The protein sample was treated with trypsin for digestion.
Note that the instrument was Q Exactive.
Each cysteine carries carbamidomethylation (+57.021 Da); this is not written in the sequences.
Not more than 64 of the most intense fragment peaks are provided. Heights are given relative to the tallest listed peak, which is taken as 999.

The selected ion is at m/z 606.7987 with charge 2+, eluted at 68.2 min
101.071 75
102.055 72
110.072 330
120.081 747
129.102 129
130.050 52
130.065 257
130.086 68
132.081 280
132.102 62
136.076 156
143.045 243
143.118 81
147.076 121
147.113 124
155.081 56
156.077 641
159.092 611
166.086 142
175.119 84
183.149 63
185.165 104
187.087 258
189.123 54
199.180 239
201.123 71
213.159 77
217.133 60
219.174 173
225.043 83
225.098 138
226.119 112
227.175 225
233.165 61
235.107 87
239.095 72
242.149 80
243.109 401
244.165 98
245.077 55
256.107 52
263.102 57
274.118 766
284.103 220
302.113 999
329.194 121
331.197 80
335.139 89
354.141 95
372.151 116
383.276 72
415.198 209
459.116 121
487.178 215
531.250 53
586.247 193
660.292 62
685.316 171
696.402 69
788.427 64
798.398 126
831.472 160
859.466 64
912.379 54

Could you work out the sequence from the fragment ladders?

The uncharged mass of the precursor at m/z 606.7987 (2+) is 1211.583 Da.

y ladder as read from the C-terminus, with water plus a proton (19.018) as the base:
y1 156.077: +137.059 = H
y2 243.109: +87.032 = S
y3 372.151: +129.042 = E
y4 487.178: +115.027 = D
y5 586.247: +99.069 = V
y6 685.316: +99.069 = V
y7 798.398: +113.082 = L/I
Gap between the last y ion and the whole peptide (MH+): 414.19 = a gap (residues unknown)

b ions: N-terminus first, starting mass one proton (1.007):
b2 302.113: +301.106 = a gap that may be D + W (this step gives no order)
b3 415.198: +113.085 = L/I

Combined: <301.106>LLVVDESH. These steps give only the mass of each gap. I and L are not distinguished.

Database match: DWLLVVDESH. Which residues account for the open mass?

DW weighs 301.106, for the gap of 301.106.
Total: 1211.582 Da calculated, 1211.583 Da from the precursor.

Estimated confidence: high
Matched peaks:
b2	302.11
a2	274.12
y1	156.08
Imm-W	159.09
y2	243.11
Imm-H	110.07
internal LL-CO	199.18
internal LL	227.18
b2-H2O	284.10
y4	487.18
b3	415.20
y5	586.25
y6	685.32
y2-H2O	225.10
y7	798.40
y3	372.15
internal LV-CO	185.17
y3-H2O	354.14
internal LV	213.16
Imm-E	102.06
internal DE	245.08